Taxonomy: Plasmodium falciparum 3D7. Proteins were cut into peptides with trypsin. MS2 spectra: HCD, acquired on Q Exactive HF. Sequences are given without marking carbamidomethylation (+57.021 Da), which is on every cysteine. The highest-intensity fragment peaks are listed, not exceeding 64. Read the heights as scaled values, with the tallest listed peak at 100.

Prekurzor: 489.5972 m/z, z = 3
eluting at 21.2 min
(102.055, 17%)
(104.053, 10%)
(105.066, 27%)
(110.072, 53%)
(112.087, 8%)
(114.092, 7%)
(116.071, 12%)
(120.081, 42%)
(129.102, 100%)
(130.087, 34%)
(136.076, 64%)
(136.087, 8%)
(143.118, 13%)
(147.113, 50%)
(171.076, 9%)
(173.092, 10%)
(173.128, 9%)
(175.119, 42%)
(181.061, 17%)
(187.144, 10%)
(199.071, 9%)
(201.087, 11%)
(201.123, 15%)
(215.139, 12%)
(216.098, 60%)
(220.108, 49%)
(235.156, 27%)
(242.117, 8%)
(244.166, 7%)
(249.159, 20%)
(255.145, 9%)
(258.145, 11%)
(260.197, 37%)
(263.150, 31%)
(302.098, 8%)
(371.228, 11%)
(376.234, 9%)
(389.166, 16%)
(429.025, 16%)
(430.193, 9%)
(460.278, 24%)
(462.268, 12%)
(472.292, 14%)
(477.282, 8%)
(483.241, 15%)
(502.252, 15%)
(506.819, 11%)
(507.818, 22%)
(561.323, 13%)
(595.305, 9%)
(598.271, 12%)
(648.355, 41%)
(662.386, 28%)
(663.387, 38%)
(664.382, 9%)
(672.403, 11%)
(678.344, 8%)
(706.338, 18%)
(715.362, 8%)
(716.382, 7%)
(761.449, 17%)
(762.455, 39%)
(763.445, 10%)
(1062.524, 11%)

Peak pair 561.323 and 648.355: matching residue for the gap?
The match is serine (S): gap 87.032, residue mass 87.032.

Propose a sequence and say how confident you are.
1. LYKDEGISTAELK	99%

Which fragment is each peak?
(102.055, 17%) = immonium E
(104.053, 10%) = ?
(105.066, 27%) = ?
(110.072, 53%) = ?
(112.087, 8%) = ?
(114.092, 7%) = ?
(116.071, 12%) = ?
(120.081, 42%) = ?
(129.102, 100%) = y1-H2O
(130.087, 34%) = y1-NH3
(136.076, 64%) = immonium Y
(136.087, 8%) = ?
(143.118, 13%) = ?
(147.113, 50%) = y1
(171.076, 9%) = ?
(173.092, 10%) = ?
(173.128, 9%) = ?
(175.119, 42%) = ?
(181.061, 17%) = ?
(187.144, 10%) = ?
(199.071, 9%) = ?
(201.087, 11%) = ?
(201.123, 15%) = ?
(215.139, 12%) = ?
(216.098, 60%) = ?
(220.108, 49%) = ?
(235.156, 27%) = ?
(242.117, 8%) = ?
(244.166, 7%) = ?
(249.159, 20%) = a2
(255.145, 9%) = ?
(258.145, 11%) = internal GIS
(260.197, 37%) = y2
(263.150, 31%) = ?
(302.098, 8%) = internal DEG
(371.228, 11%) = y3-H2O
(376.234, 9%) = ?
(389.166, 16%) = internal STAE
(429.025, 16%) = ?
(430.193, 9%) = internal KDEG
(460.278, 24%) = y4
(462.268, 12%) = ?
(472.292, 14%) = ?
(477.282, 8%) = ?
(483.241, 15%) = ?
(502.252, 15%) = ?
(506.819, 11%) = ?
(507.818, 22%) = ?
(561.323, 13%) = y5
(595.305, 9%) = ?
(598.271, 12%) = ?
(648.355, 41%) = y6
(662.386, 28%) = ?
(663.387, 38%) = ?
(664.382, 9%) = ?
(672.403, 11%) = ?
(678.344, 8%) = a6
(706.338, 18%) = b6
(715.362, 8%) = ?
(716.382, 7%) = ?
(761.449, 17%) = y7
(762.455, 39%) = ?
(763.445, 10%) = ?
(1062.524, 11%) = y10